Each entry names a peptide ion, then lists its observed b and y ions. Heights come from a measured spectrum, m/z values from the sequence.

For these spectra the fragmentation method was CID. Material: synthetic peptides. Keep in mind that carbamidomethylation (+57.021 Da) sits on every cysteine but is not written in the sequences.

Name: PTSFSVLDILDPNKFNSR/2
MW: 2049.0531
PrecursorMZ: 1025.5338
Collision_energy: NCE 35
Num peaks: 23
433.208 1 b4
523.262 3 y4
602.328 2 y10++
619.309 2 b6
651.357 2 y5
716.383 2 y12++
732.393 4 b7
765.400 2 y6
809.433 3 y14++
847.420 12 b8
862.453 100 y7
882.968 3 y15++
926.484 7 y16++
960.504 9 b9
977.480 22 y8
1073.588 5 b10
1090.564 17 y9
1188.615 22 b11
1203.648 19 y10
1318.675 15 y11
1431.759 12 y12
1530.828 2 y13
1617.859 2 y14

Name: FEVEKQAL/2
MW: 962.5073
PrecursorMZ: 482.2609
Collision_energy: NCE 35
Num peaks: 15
203.139 4 y2
277.118 66 b2
331.198 2 y3
344.205 3 y6++
376.187 13 b3
408.727 4 y7++
416.714 20 b7++
459.293 17 y4
505.229 7 b4
588.335 27 y5
633.324 2 b5
687.404 100 y6
761.383 9 b6
816.446 4 y7
832.420 22 b7

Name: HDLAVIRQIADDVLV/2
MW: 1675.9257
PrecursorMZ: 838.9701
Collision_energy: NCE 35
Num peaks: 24
253.093 1 b2
330.239 1 y3
437.214 2 b4
523.809 1 b9++
536.283 3 b5
559.327 3 b10++
616.841 6 b11++
631.330 2 y6
649.367 3 b6
674.354 47 b12++
723.889 100 b13++
744.414 1 y7
780.431 98 b14++
805.468 2 b7
1028.573 2 y9
1046.611 7 b9
1117.648 5 b10
1141.658 4 y10
1232.675 3 b11
1240.726 2 y11
1311.763 1 y12
1347.702 2 b12
1424.847 2 y13
1446.770 2 b13